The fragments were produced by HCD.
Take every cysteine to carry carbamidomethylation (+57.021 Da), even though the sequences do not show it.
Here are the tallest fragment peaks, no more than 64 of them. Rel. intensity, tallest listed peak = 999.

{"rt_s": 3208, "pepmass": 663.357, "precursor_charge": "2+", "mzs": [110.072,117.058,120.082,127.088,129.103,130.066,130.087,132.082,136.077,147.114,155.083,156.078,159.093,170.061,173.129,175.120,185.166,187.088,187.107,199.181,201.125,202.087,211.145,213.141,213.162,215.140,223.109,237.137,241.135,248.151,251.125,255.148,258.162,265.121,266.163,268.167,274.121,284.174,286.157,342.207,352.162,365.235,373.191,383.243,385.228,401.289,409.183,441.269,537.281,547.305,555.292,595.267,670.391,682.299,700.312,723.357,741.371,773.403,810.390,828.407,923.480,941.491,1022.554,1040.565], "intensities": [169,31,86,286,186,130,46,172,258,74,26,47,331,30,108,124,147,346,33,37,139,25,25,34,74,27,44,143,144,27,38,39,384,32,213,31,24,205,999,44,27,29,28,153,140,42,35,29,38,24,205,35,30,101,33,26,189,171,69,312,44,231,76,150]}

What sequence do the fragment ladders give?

The neutral mass of the precursor (m/z 663.357, 2+) is 1324.699 Da.

Series: y; read from: C-terminus; start: water plus a proton (19.018):
y1 147.114: +128.096 = K
y2 284.174: +137.060 = H
y3 383.243: +99.069 = V
y5 555.292: +172.049 = tentatively D + G, order unknown
y6 741.371: +186.079 = W
y7 828.407: +87.036 = S
y8 941.491: +113.084 = L/I
y9 1040.565: +99.074 = V
Between the last y ion and the whole peptide (MH+): 285.14 = tentatively E + R, or V + W, order unknown

With a proton (1.007) as the starting point, the b ladder from the N-terminus reads:
b2 286.157: +285.150 = tentatively E + R, or V + W, order unknown
b3 385.228: +99.071 = V

Partial sequence: {285.150}VLSW{172.049}VHK. Any L could be I.

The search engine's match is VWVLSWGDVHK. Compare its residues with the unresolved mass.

VW accounts for the 285.150 gap (calc. 285.148).
GD accounts for the 172.049 gap (calc. 172.048).
Total: 1324.693 Da calculated, 1324.699 Da from the precursor.

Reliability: 99%
Assigned peaks: y1 = 147.114, y2 = 284.174, y3 = 383.243, y5 = 555.292, y6 = 741.371, y7 = 828.407, y8 = 941.491, y9 = 1040.565, b2 = 286.157, b3 = 385.228, y1-H2O = 129.103, y1-NH3 = 130.087, y2-H2O = 266.163, y3-H2O = 365.235, y5-H2O = 537.281, y6-H2O = 723.357, y7-H2O = 810.390, y8-H2O = 923.480, y9-H2O = 1022.554, a2 = 258.162, LS-CO internal = 173.129, VL-CO internal = 185.166, LS internal = 201.125, VL internal = 213.162, VH internal = 237.137, SW internal = 274.121, DVH internal = 352.162, GDVH internal = 409.183, imm. H = 110.072, imm. W = 159.093